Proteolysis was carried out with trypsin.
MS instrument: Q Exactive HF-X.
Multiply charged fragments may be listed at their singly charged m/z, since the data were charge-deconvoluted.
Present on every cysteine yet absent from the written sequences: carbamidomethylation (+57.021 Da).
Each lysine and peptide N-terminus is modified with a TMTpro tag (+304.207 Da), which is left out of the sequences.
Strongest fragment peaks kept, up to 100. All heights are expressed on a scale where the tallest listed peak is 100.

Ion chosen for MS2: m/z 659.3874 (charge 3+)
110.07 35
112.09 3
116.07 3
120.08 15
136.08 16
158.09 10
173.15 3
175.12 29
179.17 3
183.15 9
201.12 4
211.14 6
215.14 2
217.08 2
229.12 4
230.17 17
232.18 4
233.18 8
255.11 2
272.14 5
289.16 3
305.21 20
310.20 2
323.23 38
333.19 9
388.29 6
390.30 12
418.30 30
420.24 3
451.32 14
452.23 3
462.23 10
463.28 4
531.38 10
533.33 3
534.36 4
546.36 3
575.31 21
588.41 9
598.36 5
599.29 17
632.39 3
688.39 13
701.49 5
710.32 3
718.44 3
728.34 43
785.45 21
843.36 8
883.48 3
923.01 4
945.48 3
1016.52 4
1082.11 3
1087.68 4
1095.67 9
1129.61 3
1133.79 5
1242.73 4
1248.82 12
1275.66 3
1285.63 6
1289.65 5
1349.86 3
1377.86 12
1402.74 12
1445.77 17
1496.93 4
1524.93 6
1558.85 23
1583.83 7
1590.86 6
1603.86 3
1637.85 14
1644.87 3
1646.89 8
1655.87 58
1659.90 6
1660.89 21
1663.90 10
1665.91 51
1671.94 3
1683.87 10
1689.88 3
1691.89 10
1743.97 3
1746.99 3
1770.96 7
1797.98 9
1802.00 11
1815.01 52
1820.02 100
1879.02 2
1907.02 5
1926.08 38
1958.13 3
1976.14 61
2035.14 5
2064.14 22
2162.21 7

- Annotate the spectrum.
  112.09 is R-NH3 immonium | 120.08 is F immonium | 136.08 is Y immonium | 158.09 is y(1)-NH3 | 175.12 is y(1) | 272.14 is y(2)-NH3 | 289.16 is y(2) | 305.21 is intact tag | 390.30 is a(1) | 418.30 is b(1) | 452.23 is y(3) | 531.38 is b(2) | 588.41 is b(3) | 599.29 is y(4) | 701.49 is b(4) | 710.32 is y(5)-H2O | 718.44 is int(GLKD) | 728.34 is y(5) | 843.36 is y(6) | 1133.79 is b(5) | 1248.82 is b(6) | 1275.66 is y(7) | 1349.86 is a(7) | 1377.86 is b(7) | 1445.77 is y(9) | 1496.93 is a(8) | 1524.93 is b(8) | 1558.85 is y(10) | 1976.14 is precursor

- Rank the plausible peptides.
  - IIGLKDEFYNR	99%

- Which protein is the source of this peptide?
  SMEK homolog 1 (PPP4R3A, A0A9F2R154), residues 549 to 559; number of other genes with the same peptide: 1.

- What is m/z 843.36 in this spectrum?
  The signal at m/z 843.36 corresponds to y(6), namely the last 6 residues (DEFYNR), charge 1+.